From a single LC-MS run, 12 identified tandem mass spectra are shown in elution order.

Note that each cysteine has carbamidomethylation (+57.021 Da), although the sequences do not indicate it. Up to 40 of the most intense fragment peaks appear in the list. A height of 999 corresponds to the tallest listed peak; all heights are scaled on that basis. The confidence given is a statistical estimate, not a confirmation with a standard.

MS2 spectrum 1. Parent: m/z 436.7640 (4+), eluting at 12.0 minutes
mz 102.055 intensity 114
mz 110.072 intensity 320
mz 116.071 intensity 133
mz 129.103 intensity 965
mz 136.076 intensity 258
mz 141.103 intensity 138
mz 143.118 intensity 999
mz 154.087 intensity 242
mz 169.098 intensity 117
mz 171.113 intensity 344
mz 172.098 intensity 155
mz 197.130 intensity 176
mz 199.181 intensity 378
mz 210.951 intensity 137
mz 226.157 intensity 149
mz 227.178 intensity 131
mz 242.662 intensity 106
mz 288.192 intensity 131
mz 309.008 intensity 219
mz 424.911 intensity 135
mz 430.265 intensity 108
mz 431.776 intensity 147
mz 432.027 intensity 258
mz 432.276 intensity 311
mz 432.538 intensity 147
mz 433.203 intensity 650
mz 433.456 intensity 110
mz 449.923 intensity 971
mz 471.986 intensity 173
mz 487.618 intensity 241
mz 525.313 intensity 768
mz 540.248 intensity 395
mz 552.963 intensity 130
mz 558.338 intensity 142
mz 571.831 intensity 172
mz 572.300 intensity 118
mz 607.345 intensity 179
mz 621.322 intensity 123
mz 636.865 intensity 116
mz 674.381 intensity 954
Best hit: AVLLPKKTESHHKAKG, probability 0.90
Calculated monoisotopic mass: 1743.0155 Da; Cleavages seen: 4 of 15
What each peak is: y12^2 674.381, y12^3 449.923, y13^3 487.618, y14^3 525.313, y15^3 558.338, b2 171.113, a2 143.118, internal LL-CO 199.181, internal PK 226.157, internal LL 227.178, E immonium 102.055, H immonium 110.072

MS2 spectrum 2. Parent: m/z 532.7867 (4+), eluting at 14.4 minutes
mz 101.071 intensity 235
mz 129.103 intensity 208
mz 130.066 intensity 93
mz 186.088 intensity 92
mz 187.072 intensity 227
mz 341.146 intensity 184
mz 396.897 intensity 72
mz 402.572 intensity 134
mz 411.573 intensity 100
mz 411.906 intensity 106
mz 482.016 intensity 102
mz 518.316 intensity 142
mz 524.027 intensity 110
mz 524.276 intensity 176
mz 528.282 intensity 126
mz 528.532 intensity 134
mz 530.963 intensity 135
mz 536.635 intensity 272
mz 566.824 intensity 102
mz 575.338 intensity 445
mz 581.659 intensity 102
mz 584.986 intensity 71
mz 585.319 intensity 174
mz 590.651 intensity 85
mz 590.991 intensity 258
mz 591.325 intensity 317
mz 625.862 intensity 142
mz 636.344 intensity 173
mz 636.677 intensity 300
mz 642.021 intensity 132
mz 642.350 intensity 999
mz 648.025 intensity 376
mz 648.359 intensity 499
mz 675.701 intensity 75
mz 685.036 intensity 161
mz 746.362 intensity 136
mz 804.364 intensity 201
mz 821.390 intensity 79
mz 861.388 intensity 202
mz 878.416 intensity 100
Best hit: KKRPKPGGWNTGGSRYPGQG, probability 0.90
Calculated monoisotopic mass: 2127.1086 Da; Cleavages seen: 9 of 19; Species: Homo sapiens
What each peak is: y8 821.390, y9 878.416, b2^2 129.103, b9^2 518.316, b10^2 575.338, b11^2 625.862, b15^3 536.635, b16^3 590.991, b18^3 642.350, b19^3 685.036, y2-H2O 186.088, y2-NH3 187.072, y4-NH3 341.146, y7-H2O 746.362, y8-NH3 804.364, y9-NH3 861.388, b10-NH3^2 566.824, parent-H2O^4 528.282, parent-NH3^4 528.532, Q immonium 101.071, b16^3 M+1 591.325

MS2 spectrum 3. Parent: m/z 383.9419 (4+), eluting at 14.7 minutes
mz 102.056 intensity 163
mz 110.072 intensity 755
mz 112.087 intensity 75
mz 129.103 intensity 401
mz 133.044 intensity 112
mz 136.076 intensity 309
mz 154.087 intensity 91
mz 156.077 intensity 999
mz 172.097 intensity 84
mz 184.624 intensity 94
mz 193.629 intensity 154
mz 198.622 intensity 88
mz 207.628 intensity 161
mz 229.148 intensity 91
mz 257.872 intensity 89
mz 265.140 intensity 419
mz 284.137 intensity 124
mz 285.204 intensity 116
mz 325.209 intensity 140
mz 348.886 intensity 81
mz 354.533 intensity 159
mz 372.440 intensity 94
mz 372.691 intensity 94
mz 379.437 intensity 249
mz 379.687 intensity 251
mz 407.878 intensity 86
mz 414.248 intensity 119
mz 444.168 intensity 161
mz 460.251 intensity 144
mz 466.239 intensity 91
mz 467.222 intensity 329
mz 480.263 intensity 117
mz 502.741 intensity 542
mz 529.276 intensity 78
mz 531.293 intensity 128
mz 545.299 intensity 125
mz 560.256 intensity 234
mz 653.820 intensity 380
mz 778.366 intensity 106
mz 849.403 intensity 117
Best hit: RKEDAGRYLCGAH, probability 0.99
Calculated monoisotopic mass: 1531.7314 Da; Cleavages seen: 8 of 12; Species: Homo sapiens
What each peak is: y1 156.077, y3 284.137, y4 444.168, y8^2 467.222, y9^2 502.741, y10^2 560.256, b2 285.204, b3 414.248, b3^2 207.628, b4 529.276, b4^2 265.140, b9^2 545.299, b11^2 653.820, b3-H2O^2 198.622, parent-H2O^4 379.437, parent-NH3^4 379.687, E immonium 102.056, H immonium 110.072, R-NH3 immonium 112.087, C(cam) immonium 133.044, Y immonium 136.076

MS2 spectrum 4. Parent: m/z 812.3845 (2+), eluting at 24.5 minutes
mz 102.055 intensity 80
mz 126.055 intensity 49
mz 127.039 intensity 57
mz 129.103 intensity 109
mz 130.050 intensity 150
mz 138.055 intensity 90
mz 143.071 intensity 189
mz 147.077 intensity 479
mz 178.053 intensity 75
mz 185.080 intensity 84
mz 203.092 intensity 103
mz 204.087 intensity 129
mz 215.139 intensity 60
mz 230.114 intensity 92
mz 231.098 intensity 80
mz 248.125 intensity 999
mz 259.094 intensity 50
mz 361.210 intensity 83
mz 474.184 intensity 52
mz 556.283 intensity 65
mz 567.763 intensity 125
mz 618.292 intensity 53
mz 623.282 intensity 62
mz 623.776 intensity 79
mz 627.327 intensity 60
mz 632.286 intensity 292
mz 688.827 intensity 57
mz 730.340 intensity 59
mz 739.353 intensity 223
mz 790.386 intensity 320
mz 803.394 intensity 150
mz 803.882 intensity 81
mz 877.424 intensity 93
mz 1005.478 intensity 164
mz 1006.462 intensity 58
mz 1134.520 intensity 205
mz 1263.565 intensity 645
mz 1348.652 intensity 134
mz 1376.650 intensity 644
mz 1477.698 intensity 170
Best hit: GVENRAYSQEEITQ, probability 0.99
Calculated monoisotopic mass: 1622.7536 Da; Cleavages seen: 9 of 13; Species: Homo sapiens
What each peak is: y1 147.077, y2 248.125, y3 361.210, b5 556.283, b6 627.327, b7 790.386, b8 877.424, b9 1005.478, b10 1134.520, b10^2 567.763, b11 1263.565, b11^2 632.286, b12 1376.650, b12^2 688.827, b13 1477.698, b13^2 739.353, y1-NH3 130.050, y2-H2O 230.114, y2-NH3 231.098, b11-H2O^2 623.282, b11-NH3^2 623.776, a2 129.103, a12 1348.652, internal IT 215.139, internal EE 259.094, internal SQEE 474.184, E immonium 102.055

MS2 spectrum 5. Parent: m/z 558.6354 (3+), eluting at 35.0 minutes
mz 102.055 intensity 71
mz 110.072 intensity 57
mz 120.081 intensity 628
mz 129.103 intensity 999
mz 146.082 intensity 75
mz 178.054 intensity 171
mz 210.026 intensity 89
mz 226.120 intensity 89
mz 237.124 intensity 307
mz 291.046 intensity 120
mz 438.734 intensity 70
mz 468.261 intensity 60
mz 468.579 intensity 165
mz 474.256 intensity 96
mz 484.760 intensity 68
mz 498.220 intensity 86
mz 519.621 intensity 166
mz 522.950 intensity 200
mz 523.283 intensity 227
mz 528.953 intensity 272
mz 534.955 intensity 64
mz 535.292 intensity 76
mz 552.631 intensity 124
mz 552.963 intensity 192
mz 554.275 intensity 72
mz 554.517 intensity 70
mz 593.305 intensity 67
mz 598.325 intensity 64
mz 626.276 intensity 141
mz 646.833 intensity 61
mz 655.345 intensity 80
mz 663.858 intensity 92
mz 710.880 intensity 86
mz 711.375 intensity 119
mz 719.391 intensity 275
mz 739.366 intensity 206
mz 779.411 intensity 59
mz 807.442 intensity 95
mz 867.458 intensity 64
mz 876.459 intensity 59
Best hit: (-17.03)-QEKEQIKTLNNKFA, probability 0.99
Calculated monoisotopic mass: 1672.8784 Da; Cleavages seen: 9 of 13; Species: Homo sapiens
What each peak is: y2 237.124, y5 593.305, y7 807.442, b4 498.220, b5 626.276, b6 739.366, b7 867.458, b8^2 484.760, b10^2 598.325, b11^2 655.345, b12^2 719.391, b11-NH3^2 646.833, b12-NH3^2 710.880, a6 711.375, parent-H2O^3 552.631, parent-NH3^3 552.963, E immonium 102.055, F immonium 120.081

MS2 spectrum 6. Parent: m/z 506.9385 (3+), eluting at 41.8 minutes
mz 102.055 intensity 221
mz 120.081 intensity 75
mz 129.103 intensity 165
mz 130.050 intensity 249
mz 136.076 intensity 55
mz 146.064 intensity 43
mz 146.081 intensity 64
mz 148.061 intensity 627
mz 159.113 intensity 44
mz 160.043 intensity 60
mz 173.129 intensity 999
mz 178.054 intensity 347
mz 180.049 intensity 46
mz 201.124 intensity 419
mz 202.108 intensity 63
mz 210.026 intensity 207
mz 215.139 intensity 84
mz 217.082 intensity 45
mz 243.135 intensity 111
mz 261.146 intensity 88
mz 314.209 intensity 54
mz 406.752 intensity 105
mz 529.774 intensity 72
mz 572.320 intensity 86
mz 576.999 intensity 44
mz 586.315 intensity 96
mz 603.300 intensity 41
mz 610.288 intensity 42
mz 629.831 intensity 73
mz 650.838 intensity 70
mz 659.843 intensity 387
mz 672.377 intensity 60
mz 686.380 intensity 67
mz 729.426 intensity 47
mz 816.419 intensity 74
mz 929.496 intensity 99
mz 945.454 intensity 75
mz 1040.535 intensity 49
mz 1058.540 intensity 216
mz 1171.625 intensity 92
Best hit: SLLEDKEKVSELE, probability 0.90
Calculated monoisotopic mass: 1517.7825 Da; Cleavages seen: 5 of 12; Species: Homo sapiens
What each peak is: y1 148.061, y2 261.146, y10^2 603.300, y11^2 659.843, b2 201.124, b3 314.209, b6 686.380, b11^2 629.831, y1-H2O 130.050, y2-H2O 243.135, y9-H2O 1058.540, y9-H2O^2 529.774, y11-H2O^2 650.838, a2 173.129, internal SE 217.082, E immonium 102.055

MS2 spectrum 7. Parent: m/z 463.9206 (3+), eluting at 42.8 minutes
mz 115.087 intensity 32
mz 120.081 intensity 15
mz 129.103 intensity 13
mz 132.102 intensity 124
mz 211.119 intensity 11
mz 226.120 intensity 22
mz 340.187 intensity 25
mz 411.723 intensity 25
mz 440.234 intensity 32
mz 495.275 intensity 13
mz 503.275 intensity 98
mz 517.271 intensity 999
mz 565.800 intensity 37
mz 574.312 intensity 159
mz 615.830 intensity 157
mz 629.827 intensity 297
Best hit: ARAYGFRGPGPQL, probability 0.90
Calculated monoisotopic mass: 1388.7313 Da; Cleavages seen: 5 of 12; Species: Homo sapiens
What each peak is: y1 132.102, b7^2 411.723, b8^2 440.234, b10^2 517.271, b11^2 565.800, b12^2 629.827, y3-NH3 340.187, b2-NH3 211.119, internal PQ 226.120, F immonium 120.081

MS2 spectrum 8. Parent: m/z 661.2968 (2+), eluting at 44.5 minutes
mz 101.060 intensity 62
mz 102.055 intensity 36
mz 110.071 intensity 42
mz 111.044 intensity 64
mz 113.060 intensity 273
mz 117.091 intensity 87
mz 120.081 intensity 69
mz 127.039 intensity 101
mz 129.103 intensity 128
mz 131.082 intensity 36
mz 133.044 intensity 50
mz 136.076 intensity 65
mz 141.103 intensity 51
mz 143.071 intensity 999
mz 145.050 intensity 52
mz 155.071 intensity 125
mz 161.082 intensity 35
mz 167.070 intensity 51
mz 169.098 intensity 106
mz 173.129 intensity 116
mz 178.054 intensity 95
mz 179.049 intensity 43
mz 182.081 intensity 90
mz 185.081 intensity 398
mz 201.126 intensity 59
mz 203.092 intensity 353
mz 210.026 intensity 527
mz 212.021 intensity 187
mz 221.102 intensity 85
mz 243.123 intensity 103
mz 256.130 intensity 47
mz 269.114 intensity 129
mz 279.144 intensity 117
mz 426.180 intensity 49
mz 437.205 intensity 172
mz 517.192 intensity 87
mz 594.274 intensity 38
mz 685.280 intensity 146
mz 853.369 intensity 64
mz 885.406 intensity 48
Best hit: TVPAPCCVPASY, probability 0.90
Calculated monoisotopic mass: 1320.5842 Da; Cleavages seen: 4 of 11; Species: Homo sapiens
What each peak is: y1 182.081, y2 269.114, y4 437.205, b2 201.126, b8 885.406, a2 173.129, C(cam) immonium 133.044, Y immonium 136.076

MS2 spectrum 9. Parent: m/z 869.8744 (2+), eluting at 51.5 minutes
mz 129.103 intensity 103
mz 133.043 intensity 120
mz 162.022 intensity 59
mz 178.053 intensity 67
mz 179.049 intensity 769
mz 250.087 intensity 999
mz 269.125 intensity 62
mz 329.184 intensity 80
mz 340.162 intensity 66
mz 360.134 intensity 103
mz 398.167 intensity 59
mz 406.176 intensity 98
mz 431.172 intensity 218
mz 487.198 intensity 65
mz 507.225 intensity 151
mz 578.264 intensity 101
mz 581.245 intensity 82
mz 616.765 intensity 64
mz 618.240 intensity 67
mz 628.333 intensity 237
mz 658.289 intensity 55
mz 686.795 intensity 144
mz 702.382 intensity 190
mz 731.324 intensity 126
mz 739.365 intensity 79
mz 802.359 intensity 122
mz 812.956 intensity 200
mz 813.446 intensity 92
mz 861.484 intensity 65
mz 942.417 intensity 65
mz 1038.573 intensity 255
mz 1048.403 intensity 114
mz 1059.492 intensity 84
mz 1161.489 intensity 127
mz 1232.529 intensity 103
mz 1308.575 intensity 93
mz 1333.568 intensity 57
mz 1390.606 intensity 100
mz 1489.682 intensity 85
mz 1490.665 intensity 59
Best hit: GAACAPTCQMLATGVAC, probability 0.99
Calculated monoisotopic mass: 1737.7307 Da; Cleavages seen: 9 of 16; Species: Homo sapiens
What each peak is: y1 179.049, y2 250.087, y4 406.176, y5 507.225, y6 578.264, y12 1308.575, b4 360.134, b5 431.172, b10 1048.403, b11 1161.489, b12 1232.529, b13 1333.568, b14 1390.606, b15 1489.682, internal ATGV 329.184, internal PTCQ 487.198, internal PTCQM 618.240, internal PTCQML 731.324, C(cam) immonium 133.043

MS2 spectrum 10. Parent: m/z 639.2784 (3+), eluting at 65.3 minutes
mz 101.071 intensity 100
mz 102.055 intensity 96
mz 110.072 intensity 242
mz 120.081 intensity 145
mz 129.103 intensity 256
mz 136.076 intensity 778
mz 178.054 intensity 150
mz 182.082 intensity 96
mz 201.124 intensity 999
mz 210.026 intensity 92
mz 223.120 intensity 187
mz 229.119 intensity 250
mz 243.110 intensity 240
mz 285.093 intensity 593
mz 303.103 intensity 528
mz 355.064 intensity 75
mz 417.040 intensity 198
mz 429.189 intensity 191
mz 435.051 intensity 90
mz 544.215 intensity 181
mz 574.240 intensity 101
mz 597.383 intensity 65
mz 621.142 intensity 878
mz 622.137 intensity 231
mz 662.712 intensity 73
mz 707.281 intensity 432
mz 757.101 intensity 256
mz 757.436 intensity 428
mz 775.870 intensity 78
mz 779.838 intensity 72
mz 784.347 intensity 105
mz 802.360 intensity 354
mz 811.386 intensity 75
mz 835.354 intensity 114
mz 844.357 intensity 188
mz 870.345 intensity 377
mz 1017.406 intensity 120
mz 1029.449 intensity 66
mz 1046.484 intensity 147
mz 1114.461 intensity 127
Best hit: DLEDKNSPFYYDWHS, probability 0.99
Calculated monoisotopic mass: 1914.8061 Da; Cleavages seen: 9 of 14; Species: Homo sapiens
What each peak is: y2 243.110, y3 429.189, y4 544.215, y5 707.281, y6 870.345, y7 1017.406, y8 1114.461, y12^2 779.838, y13^2 844.357, b2 229.119, b7 802.360, b9 1046.484, y13-H2O^2 835.354, b7-H2O 784.347, b9-NH3 1029.449, a2 201.124, E immonium 102.055, H immonium 110.072, F immonium 120.081, Y immonium 136.076

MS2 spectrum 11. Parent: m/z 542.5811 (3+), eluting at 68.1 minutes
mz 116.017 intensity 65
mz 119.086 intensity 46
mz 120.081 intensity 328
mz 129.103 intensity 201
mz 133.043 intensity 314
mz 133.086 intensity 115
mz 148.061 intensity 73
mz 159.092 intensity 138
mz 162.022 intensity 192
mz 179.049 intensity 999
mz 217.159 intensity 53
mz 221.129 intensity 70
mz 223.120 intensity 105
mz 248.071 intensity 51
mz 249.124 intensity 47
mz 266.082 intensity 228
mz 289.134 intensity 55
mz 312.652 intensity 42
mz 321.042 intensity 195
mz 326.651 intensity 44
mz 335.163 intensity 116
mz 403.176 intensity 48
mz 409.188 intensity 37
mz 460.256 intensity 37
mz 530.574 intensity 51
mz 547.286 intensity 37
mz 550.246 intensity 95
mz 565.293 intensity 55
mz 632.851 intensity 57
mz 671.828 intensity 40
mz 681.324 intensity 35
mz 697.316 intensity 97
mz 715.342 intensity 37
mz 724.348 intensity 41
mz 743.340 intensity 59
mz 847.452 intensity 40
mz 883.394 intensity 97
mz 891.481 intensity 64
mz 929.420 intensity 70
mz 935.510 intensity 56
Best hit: CKNFFWKTFTSC, probability 0.98
Calculated monoisotopic mass: 1624.7167 Da; Cleavages seen: 7 of 11; Species: Homo sapiens
What each peak is: y1 179.049, y2 266.082, y6 743.340, y7 929.420, b2 289.134, b3 403.176, b4 550.246, b5 697.316, b6 883.394, b11^2 724.348, y2-H2O 248.071, b10-H2O^2 671.828, b11-H2O^2 715.342, a1 133.043, internal TF-CO 221.129, internal TF 249.124, internal NFF 409.188, F immonium 120.081, W immonium 159.092

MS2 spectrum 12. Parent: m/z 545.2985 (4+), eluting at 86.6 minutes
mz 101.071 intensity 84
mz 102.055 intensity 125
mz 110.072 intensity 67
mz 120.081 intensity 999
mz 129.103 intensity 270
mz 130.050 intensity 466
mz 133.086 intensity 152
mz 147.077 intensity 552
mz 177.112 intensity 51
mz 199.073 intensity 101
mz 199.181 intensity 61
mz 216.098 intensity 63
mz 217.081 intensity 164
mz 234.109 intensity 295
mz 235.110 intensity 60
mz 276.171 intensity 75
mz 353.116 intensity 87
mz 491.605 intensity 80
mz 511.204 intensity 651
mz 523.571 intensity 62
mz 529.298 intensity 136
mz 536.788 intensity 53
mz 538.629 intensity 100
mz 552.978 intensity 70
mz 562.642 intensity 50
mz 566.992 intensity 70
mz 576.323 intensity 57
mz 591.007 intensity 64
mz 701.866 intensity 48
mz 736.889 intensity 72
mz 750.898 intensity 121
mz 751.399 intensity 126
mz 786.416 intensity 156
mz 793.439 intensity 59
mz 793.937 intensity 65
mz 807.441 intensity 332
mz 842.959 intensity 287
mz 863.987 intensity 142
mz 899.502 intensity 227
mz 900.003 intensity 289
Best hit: FKDLGEEHFKGLVLIAFSQ, probability 0.90
Calculated monoisotopic mass: 2177.1521 Da; Cleavages seen: 7 of 18; Species: Bos taurus
What each peak is: y1 147.077, y2 234.109, b2 276.171, b13^2 750.898, b14^2 807.441, b14^3 538.629, b15^2 863.987, b15^3 576.323, b16^2 899.502, y1-NH3 130.050, y2-H2O 216.098, y2-NH3 217.081, internal FS 235.110, Q immonium 101.071, E immonium 102.055, H immonium 110.072, F immonium 120.081, b13^2 M+1 751.399, b16^2 M+1 900.003

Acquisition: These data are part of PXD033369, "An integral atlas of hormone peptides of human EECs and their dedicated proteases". organism=Homo sapiens. Human ileum-derived organoids with doxycycline-inducible NEUROG3 were differentiated into enteroendocrine cells to study prohormone processing. CRISPR-Cas9 knockouts of hormone-processing proteases (PCSK1, PCSK2, PCSK1/PCSK2, CPE, CPB1 and others) were compared with parental and wild-type sibling clones by peptidomics of intracellular lysates and stimulated secretomes, in technical triplicates. Sample conditions: genotype: wild type. Digestion enzyme: none used. The measurements were made on Orbitrap Exploris 480.